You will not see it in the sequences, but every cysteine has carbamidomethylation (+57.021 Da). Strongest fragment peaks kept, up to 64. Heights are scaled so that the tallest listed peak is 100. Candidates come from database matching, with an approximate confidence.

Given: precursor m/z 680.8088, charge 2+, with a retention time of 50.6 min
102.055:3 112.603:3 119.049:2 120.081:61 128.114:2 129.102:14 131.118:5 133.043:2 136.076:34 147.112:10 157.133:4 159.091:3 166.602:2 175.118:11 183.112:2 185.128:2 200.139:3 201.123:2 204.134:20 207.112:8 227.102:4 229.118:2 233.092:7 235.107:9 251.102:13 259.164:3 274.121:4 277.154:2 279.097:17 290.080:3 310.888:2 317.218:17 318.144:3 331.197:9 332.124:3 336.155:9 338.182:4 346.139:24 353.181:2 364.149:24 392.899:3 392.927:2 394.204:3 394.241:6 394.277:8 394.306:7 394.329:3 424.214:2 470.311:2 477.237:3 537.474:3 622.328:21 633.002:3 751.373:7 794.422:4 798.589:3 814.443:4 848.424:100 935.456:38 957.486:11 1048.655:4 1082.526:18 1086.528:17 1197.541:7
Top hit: YDFSPEGNIYR
Probability: 0.99
Elemental formula: C62H85N15O20
Monoisotopic mass: 1359.6095 Da
Error: -4.8 ppm
Matched intensity: 56%
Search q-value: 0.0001
Source protein: Titin (A0A5K4F423)
Location: 1885-1895
Measured neutral mass: 1359.603 Da
Residues whose order the peaks leave open: G7-I9
Interpreted peaks: immonium E at 102.055; immonium F at 120.081; immonium Y at 136.076; y1 at 175.118; internal FS-CO at 207.112; internal PE at 227.102; internal FS at 235.107; a2 at 251.102; internal IY at 277.154; b2 at 279.097; y2 at 338.182; y5 at 622.328; y6 at 751.373; y7 at 848.424; y8 at 935.456; y9 at 1082.526; y10 at 1197.541

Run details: The origin of the sample is Schistosoma mansoni. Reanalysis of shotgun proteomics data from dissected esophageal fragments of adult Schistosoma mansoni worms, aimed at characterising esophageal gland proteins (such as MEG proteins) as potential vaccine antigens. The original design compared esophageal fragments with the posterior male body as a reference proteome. Recorded for this sample: material: esophageal fragment of adult worm; time: adult, 45 days after mouse infection. Proteolysis: trypsin. What were the spectra measured on? Q Exactive HF.